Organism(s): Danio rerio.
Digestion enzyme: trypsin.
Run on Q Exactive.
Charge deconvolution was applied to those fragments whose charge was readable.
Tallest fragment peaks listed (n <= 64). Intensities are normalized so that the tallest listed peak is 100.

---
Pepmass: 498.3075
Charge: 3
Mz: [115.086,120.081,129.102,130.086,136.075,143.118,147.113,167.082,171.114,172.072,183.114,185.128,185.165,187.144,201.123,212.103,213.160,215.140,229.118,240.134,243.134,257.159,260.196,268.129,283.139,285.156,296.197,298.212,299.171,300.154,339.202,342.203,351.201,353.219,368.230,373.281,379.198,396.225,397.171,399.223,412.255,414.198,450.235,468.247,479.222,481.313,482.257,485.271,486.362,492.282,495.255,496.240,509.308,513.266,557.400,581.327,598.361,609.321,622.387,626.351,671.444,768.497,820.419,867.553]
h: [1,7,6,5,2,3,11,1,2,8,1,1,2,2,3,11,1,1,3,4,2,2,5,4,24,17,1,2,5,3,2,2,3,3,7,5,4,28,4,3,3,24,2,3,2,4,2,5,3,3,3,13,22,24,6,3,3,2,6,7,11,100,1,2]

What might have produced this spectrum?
{"NGLEVIVPNALIIK": "almost certain, 99%"}

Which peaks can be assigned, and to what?
  129.102 y1-18
  130.086 y1-17
  143.118 internal-GL-28
  147.113 y1
  171.114 internal-GL
  172.072 b2
  185.128 internal-AL
  185.165 internal-VI-28
  187.144 y3(2+)
  201.123 internal-EV-28
  212.103 internal-PN
  213.160 internal-VI
  215.140 internal-LE-28
  229.118 internal-EV
  243.134 internal-LE
  257.159 a3
  260.196 y2
  268.129 b3-17
  283.139 internal-PNA
  285.156 b3
  298.212 internal-ALI
  299.171 internal-NAL
  300.154 internal-GLE
  342.203 internal-LEV
  373.281 y3
  396.225 internal-PNAL
  397.171 b4-17
  399.223 internal-GLEV
  412.255 internal-NALI
  414.198 b4
  485.271 a5
  486.362 y4
  495.255 b5-18
  496.240 b5-17
  509.308 internal-PNALI
  513.266 b5
  557.400 y5
  609.321 b6-17
  622.387 internal-PNALII
  626.351 b6
  671.444 y6
  768.497 y7

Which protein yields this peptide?
Titin isoform X1 (ttn.1, A0AC58GHJ4), residues 7676 to 7689.

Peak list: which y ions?
y1, y2, y3, y4, y5, y6 and y7.

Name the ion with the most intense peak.
m/z 768.497, ion y7, the last 7 residues (PNALIIK), charge 1+.

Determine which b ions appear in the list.
b2, b3, b4, b5 and b6.